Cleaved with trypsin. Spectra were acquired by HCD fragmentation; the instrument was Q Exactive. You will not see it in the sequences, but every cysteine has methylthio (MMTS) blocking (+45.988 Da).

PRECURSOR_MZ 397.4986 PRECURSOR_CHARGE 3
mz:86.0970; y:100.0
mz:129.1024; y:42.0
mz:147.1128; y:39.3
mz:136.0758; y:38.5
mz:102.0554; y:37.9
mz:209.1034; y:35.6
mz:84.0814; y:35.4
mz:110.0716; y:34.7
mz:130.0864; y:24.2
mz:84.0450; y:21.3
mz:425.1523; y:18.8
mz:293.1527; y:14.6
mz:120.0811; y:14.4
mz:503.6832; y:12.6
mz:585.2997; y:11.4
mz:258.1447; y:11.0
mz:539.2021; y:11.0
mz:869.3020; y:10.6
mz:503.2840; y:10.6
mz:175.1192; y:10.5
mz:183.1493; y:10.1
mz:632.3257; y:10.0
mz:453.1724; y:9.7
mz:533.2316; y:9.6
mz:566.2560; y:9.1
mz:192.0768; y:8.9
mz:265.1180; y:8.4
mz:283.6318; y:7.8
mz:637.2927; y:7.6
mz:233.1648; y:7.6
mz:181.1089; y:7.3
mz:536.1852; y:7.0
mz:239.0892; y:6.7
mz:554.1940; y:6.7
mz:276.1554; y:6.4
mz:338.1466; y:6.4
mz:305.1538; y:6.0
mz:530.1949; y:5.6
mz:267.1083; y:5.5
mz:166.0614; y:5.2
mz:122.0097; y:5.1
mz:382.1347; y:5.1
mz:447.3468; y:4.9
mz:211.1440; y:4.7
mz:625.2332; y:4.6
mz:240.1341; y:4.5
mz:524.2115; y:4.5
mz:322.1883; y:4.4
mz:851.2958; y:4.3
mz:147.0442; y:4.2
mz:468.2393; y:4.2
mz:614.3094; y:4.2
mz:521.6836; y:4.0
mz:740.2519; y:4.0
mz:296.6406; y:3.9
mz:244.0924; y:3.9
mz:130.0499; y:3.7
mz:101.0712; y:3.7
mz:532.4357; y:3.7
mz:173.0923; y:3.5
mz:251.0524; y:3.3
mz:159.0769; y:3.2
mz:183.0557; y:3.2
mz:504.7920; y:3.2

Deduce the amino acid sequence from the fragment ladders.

The precursor appears at m/z 397.4986 with charge 3+; its neutral mass is 1189.474 Da.

From the C-terminus, the y series, with water plus one proton (19.018) as its origin:
y1 147.1128: +128.0950 = K
y2 276.1554: +129.0426 = E
y3 425.1523: +148.9969 = C(+45.99)
y4 554.1940: +129.0417 = E
y5 625.2332: +71.0392 = A
y6 740.2519: +115.0187 = D
y7 869.3020: +129.0501 = E
Step from the last y ion to MH+: 321.18 = an unresolved gap

In the b series, reading runs from the N-terminus and begins at a proton (1.007):
b? 322.1883: +321.1810 = an unresolved gap
b? 566.2560: +244.0677 = possibly D + E
b? 637.2927: +71.0367 = A

Result: {321.1810}EDAECEK, incomplete where a mass is shown.

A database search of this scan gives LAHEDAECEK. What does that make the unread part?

- LAH: calculated 321.180, observed 321.1810
The whole peptide comes to 1189.474 Da, against 1189.474 measured.

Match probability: 99%
Interpreted peaks:
  84.0450 Imm-E-H2O
  84.0814 Imm-K-NH3
  86.0970 Imm-L/I
  102.0554 Imm-E
  110.0716 Imm-H
  129.1024 y1-H2O
  130.0864 y1-NH3
  147.1128 y1
  181.1089 internal AH-CO
  209.1034 internal AH
  258.1447 y2-H2O
  267.1083 internal HE
  276.1554 y2
  283.6318 b5 2+
  322.1883 b3
  338.1466 internal AHE
  382.1347 internal HED
  425.1523 y3
  453.1724 internal AHED
  503.6832 y8 2+
  530.1949 y9-H2O 2+
  536.1852 y4-H2O
  539.2021 y9 2+
  554.1940 y4
  566.2560 b5
  625.2332 y5
  637.2927 b6
  740.2519 y6
  851.2958 y7-H2O
  869.3020 y7